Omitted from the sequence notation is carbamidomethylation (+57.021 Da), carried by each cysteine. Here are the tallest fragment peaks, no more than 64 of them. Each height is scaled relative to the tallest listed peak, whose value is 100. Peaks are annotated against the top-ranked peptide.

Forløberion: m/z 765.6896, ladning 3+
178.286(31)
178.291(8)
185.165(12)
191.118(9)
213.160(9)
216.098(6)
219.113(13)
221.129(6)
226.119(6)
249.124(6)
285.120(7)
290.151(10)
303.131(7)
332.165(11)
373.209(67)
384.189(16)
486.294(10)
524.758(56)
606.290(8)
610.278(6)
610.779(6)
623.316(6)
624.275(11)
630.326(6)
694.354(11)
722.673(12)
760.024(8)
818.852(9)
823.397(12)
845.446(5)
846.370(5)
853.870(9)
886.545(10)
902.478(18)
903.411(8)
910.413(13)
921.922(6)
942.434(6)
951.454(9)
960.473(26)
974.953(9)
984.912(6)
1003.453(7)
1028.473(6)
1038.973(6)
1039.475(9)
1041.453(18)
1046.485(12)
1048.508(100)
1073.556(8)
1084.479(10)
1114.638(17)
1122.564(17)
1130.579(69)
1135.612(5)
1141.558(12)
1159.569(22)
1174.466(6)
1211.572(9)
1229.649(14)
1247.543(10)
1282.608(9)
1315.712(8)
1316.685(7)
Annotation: none
First choice: unassigned

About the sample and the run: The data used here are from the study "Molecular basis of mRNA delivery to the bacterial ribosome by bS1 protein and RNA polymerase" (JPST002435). The sample originates from Escherichia coli. Experimental condition: fraction: peptide SEC fraction 9. Proteins were subjected to digestion with trypsin. Note that the data were acquired on Orbitrap Fusion Lumos with HCD fragmentation.